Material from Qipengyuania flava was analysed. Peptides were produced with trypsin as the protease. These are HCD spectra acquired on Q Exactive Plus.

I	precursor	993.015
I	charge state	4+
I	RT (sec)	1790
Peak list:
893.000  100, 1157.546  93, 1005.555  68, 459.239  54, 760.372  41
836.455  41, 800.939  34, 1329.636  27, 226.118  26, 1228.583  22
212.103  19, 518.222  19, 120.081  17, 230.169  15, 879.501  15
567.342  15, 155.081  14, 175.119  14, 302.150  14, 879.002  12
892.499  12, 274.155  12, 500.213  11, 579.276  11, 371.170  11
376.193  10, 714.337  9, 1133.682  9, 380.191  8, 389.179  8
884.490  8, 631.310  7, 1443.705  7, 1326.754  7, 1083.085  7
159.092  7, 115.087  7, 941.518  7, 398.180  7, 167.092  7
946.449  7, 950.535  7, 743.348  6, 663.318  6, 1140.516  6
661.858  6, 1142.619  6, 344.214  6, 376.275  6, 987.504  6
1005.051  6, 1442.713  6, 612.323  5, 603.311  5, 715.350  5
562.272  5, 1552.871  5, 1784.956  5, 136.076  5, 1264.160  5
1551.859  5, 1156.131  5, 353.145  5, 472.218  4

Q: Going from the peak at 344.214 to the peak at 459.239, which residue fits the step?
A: The interval measures 115.025 and matches asparagine (N) with deamidation, residue mass 115.027.

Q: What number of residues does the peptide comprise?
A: The peptide is 32 residues long.

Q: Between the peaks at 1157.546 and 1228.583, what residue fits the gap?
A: Here the gap is 71.037, a match for alanine (A) with its residue mass of 71.037.

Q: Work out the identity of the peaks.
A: 175.12: y1; 376.19: y3; 562.27: y4; 663.32: y5; 760.37: y6; 946.45: y7; 1157.55: y9; 579.28: y9++; 1228.58: y10; 1329.64: y11; 1442.71: y12; 344.21: b1; 459.24: b2; 567.34: b6++; 800.94: b11++; 836.46: b12++; 893.00: b13++; 941.52: b14++; 1005.56: b15++; 1156.13: b18++; 1264.16: b20++; 743.35: y6-NH3; 1140.52: y9-NH3; 612.32: b4-NH3; 884.49: b13-NH3++; 155.08: GP internal; 212.10: PN internal; 226.12: PQ internal; 302.15: PGF internal; 380.19: PQPG internal; 389.18: PGFS internal; 398.18: PNW internal; 472.22: PTWS internal; 518.22: PGFSE internal; 631.31: PGFSEI internal; 120.08: imm. F; 159.09: imm. W; 230.17: cleaved tag; 1443.71: y12 isotope

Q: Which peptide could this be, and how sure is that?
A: (+229.16)-NN(+0.98)GLFK(+229.16)PTGPDALPQPGFSEITAPNWPTWSNR
Confidence: near certain, 98%